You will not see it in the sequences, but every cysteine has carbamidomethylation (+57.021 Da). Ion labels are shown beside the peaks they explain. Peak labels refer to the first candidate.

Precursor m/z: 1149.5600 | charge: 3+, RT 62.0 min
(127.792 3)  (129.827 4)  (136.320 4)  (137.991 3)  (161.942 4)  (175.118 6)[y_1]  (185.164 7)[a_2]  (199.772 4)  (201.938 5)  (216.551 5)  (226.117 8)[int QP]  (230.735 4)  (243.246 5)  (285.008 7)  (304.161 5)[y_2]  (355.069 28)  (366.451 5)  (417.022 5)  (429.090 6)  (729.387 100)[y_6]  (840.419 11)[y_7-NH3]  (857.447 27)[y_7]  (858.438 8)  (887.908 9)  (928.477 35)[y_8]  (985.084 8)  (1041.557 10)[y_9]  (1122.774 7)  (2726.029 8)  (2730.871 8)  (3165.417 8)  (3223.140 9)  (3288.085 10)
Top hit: VLLPAQDQEDPEEFYVLSETTLAQPQSLER isolated at M+1 (0.25) or VLLPAQDQ[Deamidated]EDPEEFYVLSETTLAQPQSLER (0.20) or VLLPAQ[Deamidated]DQEDPEEFYVLSETTLAQPQSLER (0.20) or another sequence or form (0.35)
Precursor neutral mass: 3445.658 Da (M+1 peak)

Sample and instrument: The sample comes from Homo sapiens. Proteins were cut into peptides with trypsin. Fragmentation | HCD.